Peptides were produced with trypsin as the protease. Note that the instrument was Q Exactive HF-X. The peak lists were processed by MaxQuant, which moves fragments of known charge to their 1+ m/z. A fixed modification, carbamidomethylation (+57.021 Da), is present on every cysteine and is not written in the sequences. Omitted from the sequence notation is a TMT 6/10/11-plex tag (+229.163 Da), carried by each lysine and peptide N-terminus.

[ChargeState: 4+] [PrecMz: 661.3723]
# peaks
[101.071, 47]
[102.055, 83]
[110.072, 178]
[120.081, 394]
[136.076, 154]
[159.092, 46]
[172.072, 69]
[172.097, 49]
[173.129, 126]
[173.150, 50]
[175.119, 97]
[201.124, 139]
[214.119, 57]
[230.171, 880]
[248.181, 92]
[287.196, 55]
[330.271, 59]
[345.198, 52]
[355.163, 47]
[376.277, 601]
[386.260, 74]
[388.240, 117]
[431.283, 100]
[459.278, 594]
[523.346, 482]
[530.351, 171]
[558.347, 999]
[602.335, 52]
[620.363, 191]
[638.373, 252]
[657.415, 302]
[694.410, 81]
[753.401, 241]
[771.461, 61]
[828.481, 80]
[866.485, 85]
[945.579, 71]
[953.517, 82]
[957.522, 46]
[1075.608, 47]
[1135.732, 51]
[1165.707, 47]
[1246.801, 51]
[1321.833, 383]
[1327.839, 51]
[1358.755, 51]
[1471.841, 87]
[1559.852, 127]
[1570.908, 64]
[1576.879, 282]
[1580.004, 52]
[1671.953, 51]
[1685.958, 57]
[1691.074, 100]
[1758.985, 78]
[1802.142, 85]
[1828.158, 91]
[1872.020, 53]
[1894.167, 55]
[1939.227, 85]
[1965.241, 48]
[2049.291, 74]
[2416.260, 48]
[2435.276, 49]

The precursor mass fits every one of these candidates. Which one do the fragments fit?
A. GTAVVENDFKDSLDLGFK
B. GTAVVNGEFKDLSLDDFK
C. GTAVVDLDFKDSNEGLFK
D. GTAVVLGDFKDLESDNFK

GTAVVNGEFKDLSLDDFK, labeled B. For the b and y ions, the match counts are 7 for A, 17 for B, 7 for C and 7 for D.

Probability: 99%
Interpreted peaks:
376.277	y1 +K
523.346	y2 +F
638.373	y3 +D
753.401	y4 +D
866.485	y5 +L
953.517	y6 +S
1685.958	y10
1872.020	y12 +GE
287.196	b1 +G
388.240	b2 +T
459.278	b3 +A
558.347	b4 +V
657.415	b5 +V
771.461	b6 +N
828.481	b7 +G
957.522	b8 +E
1576.879	b11 +FKD
620.363	y3-H2O
1559.852	b11-NH3
1671.953	b12-H2O
1758.985	b13-H2O
431.283	a3
530.351	a4
172.072	internal NG
173.129	internal LS-CO
201.124	internal LS
214.119	internal VN
102.055	immonium E
120.081	immonium F
230.171	intact tag